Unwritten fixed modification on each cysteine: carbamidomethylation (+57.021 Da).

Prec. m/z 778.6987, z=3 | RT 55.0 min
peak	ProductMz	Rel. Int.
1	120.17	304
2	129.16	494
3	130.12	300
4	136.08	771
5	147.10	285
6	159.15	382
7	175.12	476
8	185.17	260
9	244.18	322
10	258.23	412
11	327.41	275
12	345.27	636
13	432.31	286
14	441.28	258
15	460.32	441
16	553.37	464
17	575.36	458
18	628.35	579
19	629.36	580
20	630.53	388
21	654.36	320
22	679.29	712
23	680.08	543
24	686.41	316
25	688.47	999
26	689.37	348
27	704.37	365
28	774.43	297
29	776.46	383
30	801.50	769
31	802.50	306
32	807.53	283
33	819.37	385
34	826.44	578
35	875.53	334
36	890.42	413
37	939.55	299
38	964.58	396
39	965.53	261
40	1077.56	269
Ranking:
1) HSSQLTGDLSDNDYLLDDGIR 99%
PTMs: none
Mass error: -1.2 ppm
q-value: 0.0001
Protein match: Uncharacterized protein (A0A913YVT8)
Species: Exaiptasia diaphana
Measured neutral mass: 2333.074 Da
Order not shown by the fragments: H1-L5, G7-D8, S10-N12, G19-I20
Fragment matches:
136.08: immonium Y
175.12: y1
327.41: y3-H2O or b6++
345.27: y3
460.32: y4
553.37: b5
575.36: y5
628.35: b12++
654.36: b6
688.47: y6
689.37: y6 iso1
801.50: y7
802.50: y7 iso1
826.44: b8
939.55: b9
964.58: y8
965.53: y8 iso1

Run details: Organism of origin: Exaiptasia diaphana. Conditions of this sample: material: host tissue fraction (symbionts removed). Digest: trypsin. For these measurements the instrument was Orbitrap Fusion Lumos and fragmentation was done by HCD. Fragment m/z values are accurate only to about 0.5.